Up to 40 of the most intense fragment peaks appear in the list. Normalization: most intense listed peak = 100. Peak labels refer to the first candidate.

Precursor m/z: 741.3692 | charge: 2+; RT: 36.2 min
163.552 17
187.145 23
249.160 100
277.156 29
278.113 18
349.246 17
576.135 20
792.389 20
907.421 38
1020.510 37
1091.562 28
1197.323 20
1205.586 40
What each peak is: 792.39: y7, 907.42: y8 +D, 1020.51: y9 +L, 1205.59: y11 +NA, 277.16: b2 +LY, 249.16: a2, 278.11: internal YN
Ranked matches:
- LYNALDNMASELK - 90%
Chemical formula: C64H104N16O22S; Mass error: +0.4 ppm; Share of listed intensity explained: 70%; Bonds covered: 4 of 12; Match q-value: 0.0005; Precursor neutral mass: 1480.724 Da; Order not shown by the fragments: L1-Y2, N3-A4, N7-K13

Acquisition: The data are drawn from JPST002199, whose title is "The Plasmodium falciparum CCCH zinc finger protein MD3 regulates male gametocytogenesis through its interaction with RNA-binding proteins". The sample: organism: Plasmodium falciparum. Proteolysis: trypsin. Note that fragmentation was by HCD.